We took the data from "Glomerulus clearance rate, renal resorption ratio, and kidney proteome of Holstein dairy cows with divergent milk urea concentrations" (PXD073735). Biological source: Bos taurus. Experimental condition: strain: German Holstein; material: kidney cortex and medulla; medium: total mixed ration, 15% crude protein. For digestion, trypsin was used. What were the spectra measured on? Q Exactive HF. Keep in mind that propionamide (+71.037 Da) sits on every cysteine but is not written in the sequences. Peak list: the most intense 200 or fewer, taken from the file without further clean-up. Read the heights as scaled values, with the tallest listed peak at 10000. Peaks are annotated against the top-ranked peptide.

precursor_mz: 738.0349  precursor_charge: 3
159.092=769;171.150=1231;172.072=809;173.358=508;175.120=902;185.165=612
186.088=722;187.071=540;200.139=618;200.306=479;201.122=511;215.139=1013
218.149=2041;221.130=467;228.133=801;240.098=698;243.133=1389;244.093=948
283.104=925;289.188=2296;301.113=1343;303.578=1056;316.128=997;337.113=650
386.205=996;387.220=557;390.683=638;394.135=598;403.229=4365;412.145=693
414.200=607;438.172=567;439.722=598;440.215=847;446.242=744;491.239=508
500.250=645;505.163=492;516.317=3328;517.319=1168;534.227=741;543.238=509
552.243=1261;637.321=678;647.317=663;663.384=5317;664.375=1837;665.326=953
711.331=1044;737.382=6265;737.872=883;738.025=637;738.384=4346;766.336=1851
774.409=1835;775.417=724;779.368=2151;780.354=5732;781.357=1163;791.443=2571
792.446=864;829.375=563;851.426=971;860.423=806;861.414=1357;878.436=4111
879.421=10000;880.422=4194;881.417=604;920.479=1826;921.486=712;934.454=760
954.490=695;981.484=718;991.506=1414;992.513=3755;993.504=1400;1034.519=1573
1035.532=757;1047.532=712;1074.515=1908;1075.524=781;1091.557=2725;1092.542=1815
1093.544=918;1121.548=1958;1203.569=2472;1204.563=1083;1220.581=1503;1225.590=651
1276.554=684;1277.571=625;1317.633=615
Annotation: 218.149 -> y(2)+ +AK | 289.188 -> y(3)+ +A | 403.229 -> y(4)+ +N | 516.317 -> y(5)+ +I | 663.384 -> y(6)+ +F | 791.443 -> y(7)+ +Q | 920.479 -> y(8)+ +E | 1034.519 -> y(9)+ +N | 1091.557 -> y(10)+ +G | 1220.581 -> y(11)+ +E | 552.243 -> b(5)+ | 665.326 -> b(6)+ +I | 780.354 -> b(7)+ +D | 390.683 -> b(7)++ | 879.421 -> b(8)+ +V | 440.215 -> b(8)++ | 992.513 -> b(9)+ +L | 1121.548 -> b(10)+ +E | 711.331 -> b(13)++ +GNE | 200.139 -> y(2)-H2O+ | 201.122 -> y(2)-NH3+ | 386.205 -> y(4)-NH3+ | 774.409 -> y(7)-NH3+ | 1074.515 -> y(10)-NH3+ | 1203.569 -> y(11)-NH3+ | 534.227 -> b(5)-H2O+ | 647.317 -> b(6)-H2O+ | 861.414 -> b(8)-H2O+ | 851.426 -> a(8)+ | 172.072 -> int(GN) | 186.088 -> int(NA) | 187.071 -> int(GE) | 215.139 -> int(LE-CO) | 228.133 -> int(IN) | 243.133 -> int(LE) | 244.093 -> int(NE) | 283.104 -> int(EGN-H2O) | 301.113 -> int(EGN) | 414.200 -> int(LEGN) | 446.242 -> int(FINA) | 517.319 -> y(5)+ iso1 | 775.417 -> y(7)-NH3+ iso1 | 781.357 -> b(7)+ iso1 | 792.446 -> y(7)+ iso1 | 880.422 -> b(8)+ iso1 | 921.486 -> y(8)+ iso1 | 1075.524 -> y(10)-NH3+ iso1 | 1204.563 -> y(11)-NH3+ iso1
Likeliest peptide: LGEHN[+0.9840]IDVLEGNEQFINAAK - highly likely
Elemental formula: C96H150N26O34
Explained intensity: 63%
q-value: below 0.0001
Source protein: Trypsin (P00761)
Residues: 58-77
Precursor neutral mass: 2211.083 Da
Order not shown by the fragments: L1-N5, A19-K20